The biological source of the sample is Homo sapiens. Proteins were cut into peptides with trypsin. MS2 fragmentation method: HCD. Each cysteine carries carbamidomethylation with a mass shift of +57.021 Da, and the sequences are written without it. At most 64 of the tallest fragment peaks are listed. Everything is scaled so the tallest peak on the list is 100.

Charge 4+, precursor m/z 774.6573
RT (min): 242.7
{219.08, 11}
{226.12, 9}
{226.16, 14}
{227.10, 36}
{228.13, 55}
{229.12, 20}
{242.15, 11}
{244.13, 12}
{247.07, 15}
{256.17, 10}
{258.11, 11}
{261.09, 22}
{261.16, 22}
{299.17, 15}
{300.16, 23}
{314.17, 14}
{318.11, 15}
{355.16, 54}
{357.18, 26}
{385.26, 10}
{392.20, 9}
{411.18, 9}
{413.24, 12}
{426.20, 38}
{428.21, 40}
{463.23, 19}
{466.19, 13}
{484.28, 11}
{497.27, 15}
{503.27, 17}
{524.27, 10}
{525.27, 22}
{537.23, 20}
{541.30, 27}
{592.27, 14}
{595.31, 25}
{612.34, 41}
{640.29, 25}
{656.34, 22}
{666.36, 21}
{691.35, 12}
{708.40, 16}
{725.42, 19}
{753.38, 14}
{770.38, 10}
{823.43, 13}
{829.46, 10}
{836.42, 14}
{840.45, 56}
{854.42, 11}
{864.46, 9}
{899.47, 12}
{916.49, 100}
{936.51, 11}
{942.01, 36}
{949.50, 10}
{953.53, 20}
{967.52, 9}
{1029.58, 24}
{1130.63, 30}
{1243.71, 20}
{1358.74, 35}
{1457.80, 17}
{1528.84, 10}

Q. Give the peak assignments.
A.
916.49  y(8)
840.45  b(8)
228.13  b(2)
355.16  internal-PEQ
612.34  b(6)
428.21  b(4)
426.20  internal-PEQA
227.10  internal-EP
942.01  y(17)^2
1358.74  y(12)
1130.63  y(10)
541.30  b(5)
357.18  b(3)
640.29  internal-PEQAVD
595.31  b(6)-NH3
1029.58  y(9)
300.16  internal-ALD
656.34  internal-PKVEAM
261.16  y(2)
525.27  internal-PEQAV
261.09  internal-ME
229.12  internal-LD
953.53  b(9)
1243.71  y(11)
725.42  b(7)
463.23  y(4)
1457.80  y(13)
708.40  b(7)-NH3
299.17  internal-QAV
592.27  y(5)
314.17  internal-LEA
226.16  internal-PK
823.43  b(8)-NH3
244.13  y(2)-NH3
899.47  y(8)-NH3
691.35  y(6)
413.24  internal-LALD
258.11  internal-EQ
936.51  b(9)-NH3
1528.84  y(14)
256.17  internal-ALA
524.27  b(5)-NH3
392.20  y(3)

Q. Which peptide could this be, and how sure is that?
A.
1) NLEALALDLMEPEQAVDLTLPKVEAMNK, 99%